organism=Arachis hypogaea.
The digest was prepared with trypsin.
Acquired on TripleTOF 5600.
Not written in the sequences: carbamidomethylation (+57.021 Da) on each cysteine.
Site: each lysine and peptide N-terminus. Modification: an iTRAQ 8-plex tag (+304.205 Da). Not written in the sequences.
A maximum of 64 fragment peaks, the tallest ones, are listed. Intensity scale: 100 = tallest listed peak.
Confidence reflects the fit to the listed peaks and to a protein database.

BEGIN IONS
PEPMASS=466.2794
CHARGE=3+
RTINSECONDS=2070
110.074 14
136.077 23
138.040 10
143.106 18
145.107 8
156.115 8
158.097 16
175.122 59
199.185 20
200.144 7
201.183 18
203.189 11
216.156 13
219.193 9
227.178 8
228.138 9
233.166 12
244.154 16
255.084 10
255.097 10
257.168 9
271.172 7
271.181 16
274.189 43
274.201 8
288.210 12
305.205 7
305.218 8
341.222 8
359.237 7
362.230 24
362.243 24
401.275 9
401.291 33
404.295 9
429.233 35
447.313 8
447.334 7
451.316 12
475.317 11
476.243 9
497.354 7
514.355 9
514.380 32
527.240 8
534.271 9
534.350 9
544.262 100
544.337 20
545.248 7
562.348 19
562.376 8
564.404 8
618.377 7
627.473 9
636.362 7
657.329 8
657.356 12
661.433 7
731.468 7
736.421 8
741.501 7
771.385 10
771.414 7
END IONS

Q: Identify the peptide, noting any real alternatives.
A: {"GLSVFISDVR": "almost certain, 99%"}

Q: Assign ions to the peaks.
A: 175.122: y1 | 274.189: y2 | 362.230: b1 | 475.317: b2 | 476.243: y4 | 534.350: a3 | 544.337: b3-18 | 562.348: b3

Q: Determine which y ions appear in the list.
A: y1, y2 and y4.

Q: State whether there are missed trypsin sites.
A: None were missed.